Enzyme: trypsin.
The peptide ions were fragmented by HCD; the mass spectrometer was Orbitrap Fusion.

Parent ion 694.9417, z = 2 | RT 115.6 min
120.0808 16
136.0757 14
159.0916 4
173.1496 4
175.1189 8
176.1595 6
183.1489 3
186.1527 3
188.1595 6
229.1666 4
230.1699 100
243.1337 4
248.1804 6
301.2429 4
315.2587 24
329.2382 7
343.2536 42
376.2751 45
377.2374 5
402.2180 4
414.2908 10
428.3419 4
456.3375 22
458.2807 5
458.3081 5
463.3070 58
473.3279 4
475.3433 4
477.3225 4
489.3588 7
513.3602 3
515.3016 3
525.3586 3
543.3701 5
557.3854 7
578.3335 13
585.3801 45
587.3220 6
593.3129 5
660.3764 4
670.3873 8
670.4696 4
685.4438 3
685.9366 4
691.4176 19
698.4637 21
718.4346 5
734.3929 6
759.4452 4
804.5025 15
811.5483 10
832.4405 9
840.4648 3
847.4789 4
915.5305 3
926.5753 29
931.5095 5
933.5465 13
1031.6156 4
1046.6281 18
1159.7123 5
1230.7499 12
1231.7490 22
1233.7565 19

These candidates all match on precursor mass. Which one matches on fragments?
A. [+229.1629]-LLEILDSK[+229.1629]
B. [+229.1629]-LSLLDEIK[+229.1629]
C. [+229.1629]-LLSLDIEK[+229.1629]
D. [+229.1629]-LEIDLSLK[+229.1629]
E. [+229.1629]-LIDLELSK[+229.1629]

The answer is A. Matched ions (b and y): 13 for A, 5 for B, 6 for C, 6 for D and 7 for E.

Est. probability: 99%
Fragment assignments: 230.1699 [intact tag], 243.1337 [internal LE], 315.2587 [a1], 343.2536 [b1], 376.2751 [y1], 428.3419 [a2], 456.3375 [b2], 463.3070 [y2], 515.3016 [y7-NH3 2+], 557.3854 [a3], 578.3335 [y3], 585.3801 [b3], 670.4696 [a4], 685.9366 [precursor-H2O 2+], 691.4176 [y4], 698.4637 [b4], 804.5025 [y5], 811.5483 [b5], 915.5305 [y6-H2O], 926.5753 [b6], 933.5465 [y6], 1046.6281 [y7]